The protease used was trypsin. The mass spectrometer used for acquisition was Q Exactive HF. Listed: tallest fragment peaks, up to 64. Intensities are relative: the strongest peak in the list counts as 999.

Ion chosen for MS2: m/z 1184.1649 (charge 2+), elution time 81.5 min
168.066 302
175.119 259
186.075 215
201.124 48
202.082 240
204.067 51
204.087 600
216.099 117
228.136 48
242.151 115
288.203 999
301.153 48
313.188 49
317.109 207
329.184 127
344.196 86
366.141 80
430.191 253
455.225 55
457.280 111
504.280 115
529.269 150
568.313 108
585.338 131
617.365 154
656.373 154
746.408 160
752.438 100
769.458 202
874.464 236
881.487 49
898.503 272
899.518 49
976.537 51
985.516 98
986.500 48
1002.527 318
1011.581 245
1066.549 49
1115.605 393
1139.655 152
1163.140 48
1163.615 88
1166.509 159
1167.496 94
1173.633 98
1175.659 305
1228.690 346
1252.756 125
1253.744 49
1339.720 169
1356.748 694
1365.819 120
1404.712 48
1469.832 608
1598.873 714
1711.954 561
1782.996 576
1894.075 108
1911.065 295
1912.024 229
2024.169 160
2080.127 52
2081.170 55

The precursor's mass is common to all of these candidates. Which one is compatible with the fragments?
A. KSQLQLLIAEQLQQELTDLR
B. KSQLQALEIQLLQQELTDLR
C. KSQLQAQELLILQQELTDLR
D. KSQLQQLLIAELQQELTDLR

B

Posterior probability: 0.99
What each peak is:
175.119	y1+
288.203	y2+
504.280	y4+
617.365	y5+
746.408	y6+
874.464	y7+
1002.527	y8+
1115.605	y9+
1228.690	y10+
1356.748	y11+
1469.832	y12+
1598.873	y13+
1711.954	y14+
1782.996	y15+
1911.065	y16+
2024.169	y17+
344.196	b3+
457.280	b4+
585.338	b5+
656.373	b6+
769.458	b7+
898.503	b8+
1011.581	b9+
1139.655	b10+
1365.819	b12+
2080.127	b18+
1339.720	y11-NH3+
568.313	b5-NH3+
752.438	b7-NH3+
881.487	b8-NH3+
1175.659	p-NH3++
216.099	internal SQ
242.151	internal QL
313.188	internal LQA
329.184	internal SQL